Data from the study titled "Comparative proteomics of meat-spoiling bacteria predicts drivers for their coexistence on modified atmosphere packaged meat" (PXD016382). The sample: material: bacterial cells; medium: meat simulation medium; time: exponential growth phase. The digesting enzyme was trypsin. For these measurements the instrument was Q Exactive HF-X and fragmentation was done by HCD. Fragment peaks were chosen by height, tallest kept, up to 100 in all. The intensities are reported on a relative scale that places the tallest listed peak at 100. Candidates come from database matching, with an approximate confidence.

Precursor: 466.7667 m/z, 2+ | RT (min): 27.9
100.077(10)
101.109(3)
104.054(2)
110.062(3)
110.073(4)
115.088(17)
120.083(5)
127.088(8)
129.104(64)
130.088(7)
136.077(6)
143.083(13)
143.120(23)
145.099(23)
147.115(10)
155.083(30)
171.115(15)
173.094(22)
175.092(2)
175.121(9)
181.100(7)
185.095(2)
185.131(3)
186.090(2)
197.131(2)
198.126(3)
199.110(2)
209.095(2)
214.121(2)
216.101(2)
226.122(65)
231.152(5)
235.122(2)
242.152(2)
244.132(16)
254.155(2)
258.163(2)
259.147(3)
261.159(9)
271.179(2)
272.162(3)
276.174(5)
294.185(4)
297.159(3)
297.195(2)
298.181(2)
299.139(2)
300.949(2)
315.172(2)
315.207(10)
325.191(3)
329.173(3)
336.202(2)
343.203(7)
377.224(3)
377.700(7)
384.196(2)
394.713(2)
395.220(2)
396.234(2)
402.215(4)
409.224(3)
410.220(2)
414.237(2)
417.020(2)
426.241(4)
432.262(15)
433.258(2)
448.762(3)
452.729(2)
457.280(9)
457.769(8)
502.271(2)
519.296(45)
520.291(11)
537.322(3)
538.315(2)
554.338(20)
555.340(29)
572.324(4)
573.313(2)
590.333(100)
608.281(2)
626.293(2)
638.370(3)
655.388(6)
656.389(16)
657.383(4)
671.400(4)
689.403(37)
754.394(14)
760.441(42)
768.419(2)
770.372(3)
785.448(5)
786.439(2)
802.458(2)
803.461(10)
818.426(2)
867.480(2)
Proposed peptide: ATAVASGSIR 0.99
Share of listed intensity explained: 54%; Termini: one end was not made by the enzyme
What each peak is: [(143.120, "AV-28 internal"), (145.099, "a_2"), (155.083, "b_2-18"), (171.115, "AV internal"), (173.094, "b_2"), (175.121, "y_1"), (216.101, "ASG internal"), (226.122, "b_3-18"), (242.152, "AVA internal"), (244.132, "b_3"), (254.155, "TAV-18 internal"), (271.179, "y_2-17"), (272.162, "TAV internal"), (315.172, "VASG internal"), (315.207, "a_4"), (325.191, "b_4-18"), (336.202, "y_7-18^2"), (343.203, "b_4"), (396.234, "b_5-18"), (414.237, "b_5"), (432.262, "y_4"), (502.271, "y_5-17"), (519.296, "y_5"), (572.324, "y_6-18"), (590.333, "y_6"), (689.403, "y_7"), (760.441, "y_8")]